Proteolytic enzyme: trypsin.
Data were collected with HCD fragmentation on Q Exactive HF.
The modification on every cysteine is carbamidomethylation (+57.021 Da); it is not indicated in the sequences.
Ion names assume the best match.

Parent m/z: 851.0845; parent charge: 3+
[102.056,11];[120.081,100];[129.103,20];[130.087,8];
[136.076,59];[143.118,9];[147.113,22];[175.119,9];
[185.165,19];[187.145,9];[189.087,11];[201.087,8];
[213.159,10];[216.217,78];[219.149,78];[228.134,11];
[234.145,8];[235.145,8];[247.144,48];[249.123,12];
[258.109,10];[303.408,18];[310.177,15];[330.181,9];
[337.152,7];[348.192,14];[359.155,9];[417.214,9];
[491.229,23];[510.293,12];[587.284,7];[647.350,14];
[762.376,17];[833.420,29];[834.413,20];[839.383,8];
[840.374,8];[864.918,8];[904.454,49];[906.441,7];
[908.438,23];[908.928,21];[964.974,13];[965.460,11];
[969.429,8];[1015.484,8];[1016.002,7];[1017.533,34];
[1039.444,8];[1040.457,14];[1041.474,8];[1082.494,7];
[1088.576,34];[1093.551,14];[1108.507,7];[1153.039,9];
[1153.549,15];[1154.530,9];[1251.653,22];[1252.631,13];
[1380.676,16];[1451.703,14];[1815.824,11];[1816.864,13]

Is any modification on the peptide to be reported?
The answer is no.

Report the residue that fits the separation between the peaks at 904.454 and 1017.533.
That is a gap of 113.079, so it matches leucine or isoleucine (L/I) (residue mass 113.084).

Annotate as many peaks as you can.
147.113 y1 +K
310.177 y2 +Y
510.293 y4 +TV
647.350 y5 +H
762.376 y6 +D
833.420 y7 +A
417.214 y7²⁺
904.454 y8 +A
1017.533 y9 +L
1088.576 y10 +A
1251.653 y11 +Y
1380.676 y12 +E
1451.703 y13 +A
864.918 y16²⁺ +GGY
1815.824 y17 +S
908.438 y17²⁺
964.974 y18²⁺ +I
1015.484 y19²⁺ +T
1153.039 y22²⁺ +TSS
247.144 b2 +VF
348.192 b3 +T
129.103 y1-H2O
130.087 y1-NH3
330.181 b3-H2O
1082.494 b11-H2O
1153.549 b12-H2O
219.149 a2
189.087 TS internal
201.087 AE internal
249.123 FT internal
258.109 AAD internal
102.056 immonium E
120.081 immonium F
136.076 immonium Y

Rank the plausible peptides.
- VFTSSTISGGYAEYALAADHTVYK, near certain

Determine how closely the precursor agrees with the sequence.
From the calculated m/z, 851.0832, an error of +1.5 ppm follows.

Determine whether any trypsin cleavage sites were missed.
No.

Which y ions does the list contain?
y1, y2, y4, y5, y6, y7, y8, y9, y10, y11, y12, y13, y16, y17, y18, y19 and y22.